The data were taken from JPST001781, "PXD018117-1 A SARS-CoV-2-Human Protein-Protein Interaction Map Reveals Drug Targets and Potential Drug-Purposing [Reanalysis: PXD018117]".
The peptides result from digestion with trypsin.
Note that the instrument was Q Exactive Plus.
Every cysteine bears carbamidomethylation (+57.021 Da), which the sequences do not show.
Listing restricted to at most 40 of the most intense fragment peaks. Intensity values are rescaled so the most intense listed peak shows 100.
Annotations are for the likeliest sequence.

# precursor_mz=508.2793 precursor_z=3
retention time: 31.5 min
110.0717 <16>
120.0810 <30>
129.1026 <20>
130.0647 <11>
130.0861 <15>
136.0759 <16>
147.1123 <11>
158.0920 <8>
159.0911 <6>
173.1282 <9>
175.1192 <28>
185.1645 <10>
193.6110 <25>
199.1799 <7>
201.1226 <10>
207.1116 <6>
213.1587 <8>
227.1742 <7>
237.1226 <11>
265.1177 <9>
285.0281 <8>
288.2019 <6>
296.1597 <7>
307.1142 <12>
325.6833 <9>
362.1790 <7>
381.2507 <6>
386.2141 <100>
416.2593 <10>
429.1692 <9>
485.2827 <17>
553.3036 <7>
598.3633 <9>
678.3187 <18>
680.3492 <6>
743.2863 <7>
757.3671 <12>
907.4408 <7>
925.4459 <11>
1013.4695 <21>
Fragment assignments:
158.0920	y1-NH3+
175.1192	y1+
185.1645	internal LV-CO
193.6110	y4++
199.1799	a2+
213.1587	internal LV
227.1742	b2+
381.2507	internal PALV
386.2141	y4+
485.2827	y5+
553.3036	b5-H2O+
598.3633	y6+
757.3671	b7+
907.4408	b9-H2O+
925.4459	b9+
Potential peptides: {"LLTQDEGPALVPGGR": 0.90}
Mods: none
Molecular formula: C66H111N19O22
Theoretical neutral mass: 1521.8151 Da
Error: +0.6 ppm
Matched intensity: 47%
Bond coverage: 6 of 14
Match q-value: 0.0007
Neutral mass: 1521.816 Da
Order not shown by the fragments: T3-G7, P8-A9, P12-G14